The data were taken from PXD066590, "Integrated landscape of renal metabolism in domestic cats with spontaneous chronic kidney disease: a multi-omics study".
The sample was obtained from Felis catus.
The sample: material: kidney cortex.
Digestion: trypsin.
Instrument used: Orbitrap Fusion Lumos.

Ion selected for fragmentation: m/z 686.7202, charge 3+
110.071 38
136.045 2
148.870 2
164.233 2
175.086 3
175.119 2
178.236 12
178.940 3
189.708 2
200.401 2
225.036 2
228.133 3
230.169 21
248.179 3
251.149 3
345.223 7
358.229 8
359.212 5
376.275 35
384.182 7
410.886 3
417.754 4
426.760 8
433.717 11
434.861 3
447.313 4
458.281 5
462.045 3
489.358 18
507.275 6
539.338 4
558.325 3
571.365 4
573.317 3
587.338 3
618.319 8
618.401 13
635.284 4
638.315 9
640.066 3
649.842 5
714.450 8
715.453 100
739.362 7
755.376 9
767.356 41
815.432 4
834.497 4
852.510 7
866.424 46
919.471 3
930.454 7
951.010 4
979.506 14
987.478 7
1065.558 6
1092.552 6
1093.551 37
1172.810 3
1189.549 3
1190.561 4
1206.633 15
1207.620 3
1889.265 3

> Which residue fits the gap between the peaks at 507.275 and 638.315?
The observed gap, 131.040, agrees with the residue mass of methionine (M), 131.040.

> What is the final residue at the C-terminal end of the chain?
K (lysine).

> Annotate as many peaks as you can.
376.275 y1, 489.358 y2, 618.401 y3, 715.453 y4, 358.229 y4(2+), 852.510 y5, 426.760 y5(2+), 507.275 b3, 638.315 b4, 767.356 b5, 866.424 b6, 979.506 b7, 1093.551 b8, 1206.633 b9, 834.497 y5-18, 417.754 y5-18(2+), 739.362 a5, 1065.558 a8, 228.133 internal IN, 251.149 internal LH, 110.071 immonium H, 230.169 tag ion

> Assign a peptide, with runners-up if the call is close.
* (tmt)-GGYMEVINLHPEIK(tmt) (confidence 99%)

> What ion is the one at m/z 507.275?
m/z 507.275 corresponds to b3, i.e. the first 3 residues (GGY), charge 1+.

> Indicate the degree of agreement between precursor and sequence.
The calculated m/z is 686.7201, so the error is +0.1 ppm.

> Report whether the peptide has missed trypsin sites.
No site was missed.